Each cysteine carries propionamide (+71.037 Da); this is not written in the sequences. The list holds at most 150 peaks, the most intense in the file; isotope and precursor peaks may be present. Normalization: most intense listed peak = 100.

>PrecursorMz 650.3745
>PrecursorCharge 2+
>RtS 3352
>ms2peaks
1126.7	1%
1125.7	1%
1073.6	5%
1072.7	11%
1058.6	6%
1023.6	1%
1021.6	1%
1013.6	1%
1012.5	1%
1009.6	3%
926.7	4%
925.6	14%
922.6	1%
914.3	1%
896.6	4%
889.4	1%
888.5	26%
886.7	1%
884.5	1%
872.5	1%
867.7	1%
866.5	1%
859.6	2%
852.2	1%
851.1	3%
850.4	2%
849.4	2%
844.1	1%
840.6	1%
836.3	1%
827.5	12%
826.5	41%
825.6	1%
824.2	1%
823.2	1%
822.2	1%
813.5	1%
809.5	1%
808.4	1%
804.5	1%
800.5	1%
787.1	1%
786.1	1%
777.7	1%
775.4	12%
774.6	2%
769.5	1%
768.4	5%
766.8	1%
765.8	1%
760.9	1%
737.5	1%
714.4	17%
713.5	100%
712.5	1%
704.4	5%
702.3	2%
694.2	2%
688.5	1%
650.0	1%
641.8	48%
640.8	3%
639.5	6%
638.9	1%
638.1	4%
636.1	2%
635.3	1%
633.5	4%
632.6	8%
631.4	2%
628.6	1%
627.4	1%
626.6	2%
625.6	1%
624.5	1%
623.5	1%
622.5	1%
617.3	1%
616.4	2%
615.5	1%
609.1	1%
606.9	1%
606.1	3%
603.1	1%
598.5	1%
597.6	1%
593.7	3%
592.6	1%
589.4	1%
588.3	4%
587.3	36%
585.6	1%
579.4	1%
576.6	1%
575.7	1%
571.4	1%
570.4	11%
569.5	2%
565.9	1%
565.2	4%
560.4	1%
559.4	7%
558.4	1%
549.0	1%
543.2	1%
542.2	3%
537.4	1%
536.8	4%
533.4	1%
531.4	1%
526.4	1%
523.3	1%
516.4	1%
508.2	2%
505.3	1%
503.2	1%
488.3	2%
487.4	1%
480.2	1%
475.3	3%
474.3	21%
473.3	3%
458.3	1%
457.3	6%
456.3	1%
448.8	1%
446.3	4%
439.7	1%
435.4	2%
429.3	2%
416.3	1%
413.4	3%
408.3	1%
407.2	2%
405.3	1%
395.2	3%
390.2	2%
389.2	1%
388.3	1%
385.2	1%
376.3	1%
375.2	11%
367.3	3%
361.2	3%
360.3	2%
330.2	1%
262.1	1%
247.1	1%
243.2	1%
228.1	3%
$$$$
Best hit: INFVLPEAQIR - 0.99
Mods: none | Formula: C60H98N16O16 | Bond coverage: 4 of 10 | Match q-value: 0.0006 | Neutral mass: 1298.734 Da | Residues whose order the peaks leave open: I1-N2, P6-R11
Marked peaks: b2 (228.1), b3 (375.2), b3 M+1 (376.3), a4 (446.3), b4-NH3 (457.3), b4-NH3 M+1 (458.3), b4 (474.3), b4 M+1 (475.3), a5 (559.4), b5-NH3 (570.4), b5-NH3 M+1 (571.4), b5 (587.3), b5 M+1 (588.3), parent-H2O(2+) (641.8), y6 (713.5), y6 M+1 (714.4), y7 (826.5), y7 M+1 (827.5), y8 (925.6), y8 M+1 (926.7), y9 (1072.7), y9 M+1 (1073.6)

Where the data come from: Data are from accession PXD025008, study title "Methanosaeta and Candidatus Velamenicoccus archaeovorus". Recorded for this sample: run type: fraction series; organism: Methanosaeta and Candidatus Velamenicoccus archaeovorus (enrichment culture); material: cells; medium: methanogenic medium with limonene as carbon source; extract: 10 000 S pellet (10kS cells); fraction: gel slice 02. The digest was prepared with trypsin. Acquisition: CID on LTQ Orbitrap Velos. MS2 resolution: low (0.5 m/z tolerance).